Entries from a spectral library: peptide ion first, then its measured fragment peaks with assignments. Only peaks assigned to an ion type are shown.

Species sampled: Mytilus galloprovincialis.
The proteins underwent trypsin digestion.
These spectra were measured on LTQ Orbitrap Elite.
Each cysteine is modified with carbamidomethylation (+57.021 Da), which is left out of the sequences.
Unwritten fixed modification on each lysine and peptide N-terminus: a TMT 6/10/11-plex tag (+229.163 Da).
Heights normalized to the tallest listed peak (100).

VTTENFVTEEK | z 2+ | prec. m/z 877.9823
120.081 <4.3> "F immonium"
230.170 <100.0> "intact tag"
301.244 <33.6> "a1"
329.239 <31.1> "b1"
376.276 <16.7> "y1"
430.287 <17.2> "b2"
503.341 <4.4> "a3"
505.321 <19.0> "y2"
531.335 <10.6> "b3"
632.382 <15.4> "a4"
634.362 <12.4> "y3"
660.379 <22.3> "b4"
735.412 <44.1> "y4"
746.423 <4.8> "a5"
774.419 <51.4> "b5"
834.479 <22.4> "y5"
893.496 <25.3> "a6"
921.490 <37.6> "b6"
981.552 <17.7> "y6"
1020.561 <30.0> "b7"
1095.589 <18.4> "y7"
1121.601 <10.6> "b8"
1224.630 <7.0> "y8"
1325.676 <20.7> "y9"
1379.688 <9.3> "b10"
1426.728 <26.3> "y10"
Match probability: 0.99